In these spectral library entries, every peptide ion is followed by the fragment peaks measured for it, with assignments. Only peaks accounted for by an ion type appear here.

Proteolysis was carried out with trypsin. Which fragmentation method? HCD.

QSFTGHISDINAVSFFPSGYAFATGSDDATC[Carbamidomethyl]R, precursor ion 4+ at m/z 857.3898
158.092; 10.7 = y1-NH3
175.119; 17.4 = y1
224.103; 18.9 = PSG-H2O internal
242.113; 16.5 = PSG internal
335.148; 11.9 = y2
377.182; 23.7 = FATG internal
436.197; 14.5 = y3
476.213; 18.6 = PSGYA internal
478.217; 13.0 = b9-H2O 2+
478.712; 10.6 = b9-NH3 2+
491.699; 13.2 = y9 2+
507.234; 38.6 = y4
591.782; 21.4 = b11-H2O 2+
622.260; 17.2 = y5
627.299; 18.6 = b12-H2O 2+
627.792; 16.4 = b12-NH3 2+
628.296; 21.0 = b12-NH3 2+ iso1
636.305; 35.0 = b12 2+
685.837; 27.9 = b13 2+
720.346; 36.9 = b14-H2O 2+
729.355; 27.0 = b14 2+
737.287; 24.6 = y6
753.370; 14.7 = b7-H2O
771.372; 11.1 = b7
793.885; 26.1 = b15-H2O 2+
794.383; 29.2 = b15-NH3 2+
802.888; 15.0 = b15 2+
824.322; 35.8 = y7
829.354; 16.7 = y16-H2O 2+
838.357; 22.5 = y16 2+
876.422; 21.2 = b16 2+
881.342; 100.0 = y8
911.895; 19.2 = y17 2+
956.412; 24.3 = b9-NH3
982.388; 64.7 = y9
1019.938; 14.5 = y19-H2O 2+
1028.935; 19.8 = y19 2+
1053.427; 38.5 = y10
1086.525; 16.3 = b10
1200.495; 25.3 = y11
Confidence: almost certain, 99%

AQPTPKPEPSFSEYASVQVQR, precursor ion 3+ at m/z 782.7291
171.112; 16.7 = PT-CO internal
172.108; 5.8 = a2
175.119; 33.0 = y1
181.097; 7.5 = PT-H2O internal
183.076; 51.0 = b2-NH3
185.092; 5.1 = PS internal
199.107; 20.6 = PT internal
200.103; 100.0 = b2
207.113; 7.3 = SF-CO internal
217.082; 6.8 = SE internal
226.155; 50.3 = PK internal
227.103; 10.3 = PE internal
228.134; 6.8 = VQ internal
235.108; 6.4 = SF internal
286.150; 9.6 = y2-NH3
303.177; 26.0 = y2
385.219; 4.4 = y3-NH3
398.201; 5.7 = b4
402.245; 20.9 = y3
424.255; 7.0 = PTPK internal
452.250; 6.4 = PKPE internal
475.755; 11.0 = y8 2+
530.303; 53.4 = y4
629.372; 33.8 = y5
634.317; 4.7 = b12 2+
650.351; 6.1 = PTPKPE internal
689.834; 11.2 = b13-H2O 2+
698.840; 15.2 = b13 2+
749.370; 7.2 = y13 2+
771.865; 4.8 = b14-NH3 2+
776.725; 8.4 = prec-H2O 3+
780.371; 17.7 = b14 2+
787.441; 84.3 = y7
815.889; 29.1 = b15 2+
849.442; 5.5 = b8
850.397; 7.0 = b16-H2O 2+
859.407; 10.0 = b16 2+
899.933; 9.1 = b17-H2O 2+
900.435; 12.7 = b17-NH3 2+
908.940; 6.1 = b17 2+
950.504; 57.0 = y8
972.969; 7.1 = b18 2+
974.986; 19.4 = y17 2+
1022.501; 7.4 = b19 2+
1023.006; 11.1 = b19 2+ iso1
1033.531; 5.2 = b10
1065.039; 11.5 = y19-H2O 2+
1065.536; 17.3 = y19-NH3 2+
1074.041; 91.8 = y19 2+
1079.543; 16.0 = y9
1086.536; 5.6 = b20 2+
1166.578; 21.6 = y10
1313.650; 5.0 = y11
1396.677; 10.5 = b13
1497.725; 11.8 = y13
1723.826; 20.9 = y15
Confidence: almost certain, 99%